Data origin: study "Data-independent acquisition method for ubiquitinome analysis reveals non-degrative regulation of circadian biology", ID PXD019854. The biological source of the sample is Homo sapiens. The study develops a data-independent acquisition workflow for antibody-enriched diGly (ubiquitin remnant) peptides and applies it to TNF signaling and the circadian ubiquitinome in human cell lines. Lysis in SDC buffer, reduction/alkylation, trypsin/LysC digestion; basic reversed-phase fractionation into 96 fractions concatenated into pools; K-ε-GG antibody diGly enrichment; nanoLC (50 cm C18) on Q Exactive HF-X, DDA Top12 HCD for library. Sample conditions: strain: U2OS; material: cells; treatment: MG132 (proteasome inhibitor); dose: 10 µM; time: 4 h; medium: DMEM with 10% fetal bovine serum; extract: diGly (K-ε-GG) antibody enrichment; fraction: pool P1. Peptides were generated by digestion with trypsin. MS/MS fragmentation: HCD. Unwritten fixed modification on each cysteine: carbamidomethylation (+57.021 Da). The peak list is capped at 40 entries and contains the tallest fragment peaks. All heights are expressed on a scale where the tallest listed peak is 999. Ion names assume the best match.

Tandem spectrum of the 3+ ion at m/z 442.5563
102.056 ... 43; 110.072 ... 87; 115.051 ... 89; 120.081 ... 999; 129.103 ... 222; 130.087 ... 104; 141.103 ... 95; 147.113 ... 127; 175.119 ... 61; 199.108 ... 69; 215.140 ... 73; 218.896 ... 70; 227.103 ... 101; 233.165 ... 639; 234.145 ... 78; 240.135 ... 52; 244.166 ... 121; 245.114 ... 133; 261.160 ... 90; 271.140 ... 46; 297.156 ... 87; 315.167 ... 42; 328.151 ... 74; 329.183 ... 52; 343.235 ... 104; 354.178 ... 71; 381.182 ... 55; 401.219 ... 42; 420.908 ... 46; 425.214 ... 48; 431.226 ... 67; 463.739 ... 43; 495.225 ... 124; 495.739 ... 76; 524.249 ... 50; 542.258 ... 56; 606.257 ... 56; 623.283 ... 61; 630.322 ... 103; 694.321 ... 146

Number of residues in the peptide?
10 residues in total.

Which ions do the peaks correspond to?
102.056 = imm. E, 120.081 = imm. F, 129.103 = y1-H2O+, 130.087 = y1-NH3+, 147.113 = y1+, 233.165 = a2+, 234.145 = y2+, 261.160 = b2+, 381.182 = y3+, 431.226 = y4-CH4SO+, 495.225 = y4+, 524.249 = y8-H2O++, 606.257 = y5-NH3+, 623.283 = y5+, 630.322 = y6-CH4SO+, 694.321 = y6+

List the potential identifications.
{"FIEK[GG]AQNM[Oxidation]SK": 0.99}

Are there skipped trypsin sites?
None.